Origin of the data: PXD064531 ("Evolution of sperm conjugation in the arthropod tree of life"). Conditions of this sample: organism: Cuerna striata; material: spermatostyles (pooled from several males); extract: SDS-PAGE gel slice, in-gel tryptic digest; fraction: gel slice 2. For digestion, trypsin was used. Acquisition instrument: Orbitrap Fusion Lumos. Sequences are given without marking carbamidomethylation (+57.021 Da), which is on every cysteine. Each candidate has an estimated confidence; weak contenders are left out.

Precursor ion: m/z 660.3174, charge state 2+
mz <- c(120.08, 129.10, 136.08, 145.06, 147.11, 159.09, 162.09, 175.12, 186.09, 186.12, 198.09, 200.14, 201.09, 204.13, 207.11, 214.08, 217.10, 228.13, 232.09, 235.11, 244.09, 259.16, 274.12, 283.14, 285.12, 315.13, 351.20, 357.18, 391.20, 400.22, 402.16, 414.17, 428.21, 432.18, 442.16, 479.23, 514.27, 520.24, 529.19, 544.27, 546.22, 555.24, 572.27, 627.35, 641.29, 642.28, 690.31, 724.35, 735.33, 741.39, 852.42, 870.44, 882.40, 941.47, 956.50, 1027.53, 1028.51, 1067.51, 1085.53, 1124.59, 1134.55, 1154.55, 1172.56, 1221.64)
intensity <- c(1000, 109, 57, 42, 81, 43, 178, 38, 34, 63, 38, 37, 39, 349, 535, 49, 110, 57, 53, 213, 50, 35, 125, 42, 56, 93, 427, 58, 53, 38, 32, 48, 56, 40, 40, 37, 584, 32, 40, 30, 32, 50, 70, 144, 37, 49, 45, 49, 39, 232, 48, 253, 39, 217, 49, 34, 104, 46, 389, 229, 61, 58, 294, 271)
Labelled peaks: y1 +K 147.11; y2 +G 204.13; y3 +F 351.20; y4 +Y 514.27; y5 +I 627.35; y6 +N 741.39; y7 +E 870.44; y8 +A 941.47; y9 +S 1028.51; y10 +G 1085.53; y11 +S 1172.56; b2 +FS 235.11; y1-18 129.10; y2-18 186.12; y7-18 852.42; y10-18 1067.51; y11-18 1154.55; b2-18 217.10; b3-18 274.12; a2 207.11; int(SG) 145.06; int(NI-28) 200.14; int(AE) 201.09; int(SGS-18) 214.08; int(NI) 228.13; int(SGS) 232.09; int(EN) 244.09; int(AEN) 315.13; int(ENI) 357.18; int(NIY) 391.20; int(SAEN) 402.16; int(AENI) 428.21; int(ENIY) 520.24; imm. F 120.08; imm. Y 136.08
Candidate peptides:
1. FSGSAENIYFGK, 0.99
Chemical formula: C61H86N14O19
Calculated monoisotopic mass: 1318.6194 Da
Mass error: +0.7 ppm
Share of listed intensity explained: 77%
Cleavages seen: 11 of 11
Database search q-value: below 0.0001
Protein: VWFD domain-containing protein (g.43776, A0A1B6FEI7)
Protein positions: 154-165
Precursor neutral mass: 1318.620 Da
Order not shown by the fragments: none